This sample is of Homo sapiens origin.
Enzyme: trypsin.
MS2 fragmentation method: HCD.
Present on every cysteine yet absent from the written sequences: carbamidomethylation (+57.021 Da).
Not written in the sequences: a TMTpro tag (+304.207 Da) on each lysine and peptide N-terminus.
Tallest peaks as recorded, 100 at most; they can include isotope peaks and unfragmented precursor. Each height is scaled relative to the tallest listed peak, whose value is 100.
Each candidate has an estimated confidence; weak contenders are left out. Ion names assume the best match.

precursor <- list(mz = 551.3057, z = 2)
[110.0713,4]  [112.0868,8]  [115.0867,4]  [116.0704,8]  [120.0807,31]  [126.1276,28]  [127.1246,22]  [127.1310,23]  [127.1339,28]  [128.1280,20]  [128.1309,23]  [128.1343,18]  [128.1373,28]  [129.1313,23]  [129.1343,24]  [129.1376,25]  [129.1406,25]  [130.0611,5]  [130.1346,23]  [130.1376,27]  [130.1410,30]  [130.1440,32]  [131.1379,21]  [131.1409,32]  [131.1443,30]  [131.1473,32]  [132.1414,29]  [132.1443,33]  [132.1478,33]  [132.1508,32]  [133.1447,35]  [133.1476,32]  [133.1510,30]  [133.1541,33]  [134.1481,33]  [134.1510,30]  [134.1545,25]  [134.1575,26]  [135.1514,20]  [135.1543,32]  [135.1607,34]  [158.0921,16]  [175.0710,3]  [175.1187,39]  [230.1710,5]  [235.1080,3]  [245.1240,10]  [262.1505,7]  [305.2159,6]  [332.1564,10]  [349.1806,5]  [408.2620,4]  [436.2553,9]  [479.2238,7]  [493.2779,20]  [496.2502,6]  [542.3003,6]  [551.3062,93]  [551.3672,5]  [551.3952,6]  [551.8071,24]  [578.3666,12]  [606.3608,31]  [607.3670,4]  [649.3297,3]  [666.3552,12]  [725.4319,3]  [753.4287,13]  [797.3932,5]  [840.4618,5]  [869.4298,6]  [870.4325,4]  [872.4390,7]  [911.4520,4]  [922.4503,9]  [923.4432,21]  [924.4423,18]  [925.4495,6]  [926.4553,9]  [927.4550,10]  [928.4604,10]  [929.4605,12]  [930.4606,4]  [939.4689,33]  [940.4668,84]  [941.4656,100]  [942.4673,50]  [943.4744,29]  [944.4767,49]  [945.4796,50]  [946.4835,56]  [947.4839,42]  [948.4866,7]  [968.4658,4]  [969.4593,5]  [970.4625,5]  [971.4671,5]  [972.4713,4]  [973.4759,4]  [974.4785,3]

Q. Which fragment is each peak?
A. 175.12 = y1 +R, 262.15 = y2 +S, 349.18 = y3 +S, 496.25 = y4 +F, 666.36 = y6 +GI, 436.26 = b1 +M, 493.28 = b2 +G, 606.36 = b3 +I, 753.43 = b4 +F, 840.46 = b5 +S, 158.09 = y1-NH3, 245.12 = y2-NH3, 332.16 = y3-NH3, 479.22 = y4-NH3, 649.33 = y6-NH3, 408.26 = a1, 578.37 = a3, 725.43 = a4, 542.30 = precursor-H2O 2+, 551.31 = precursor 2+, 112.09 = immonium R-NH3, 120.08 = immonium F, 305.22 = intact tag, 126.13 = reporter, 127.12 = reporter, 127.13 = reporter, 127.13 = reporter, 128.13 = reporter, 128.13 = reporter, 128.13 = reporter, 128.14 = reporter, 129.13 = reporter, 129.13 = reporter, 129.14 = reporter, 129.14 = reporter, 130.13 = reporter, 130.14 = reporter, 130.14 = reporter, 130.14 = reporter, 131.14 = reporter, 131.14 = reporter, 131.14 = reporter, 131.15 = reporter, 132.14 = reporter, 132.14 = reporter, 132.15 = reporter, 132.15 = reporter, 133.14 = reporter, 133.15 = reporter, 133.15 = reporter, 133.15 = reporter, 134.15 = reporter, 134.15 = reporter, 134.15 = reporter, 134.16 = reporter, 135.15 = reporter, 135.15 = reporter, 135.16 = reporter, 551.81 = precursor 2+ 13C, 607.37 = b3 13C

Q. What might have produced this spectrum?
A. MGIFSSR
ID confidence: high

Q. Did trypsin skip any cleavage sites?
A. Zero missed sites.

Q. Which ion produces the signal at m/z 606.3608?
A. m/z 606.3608, ion b3, the first 3 residues (MGI), charge 1+.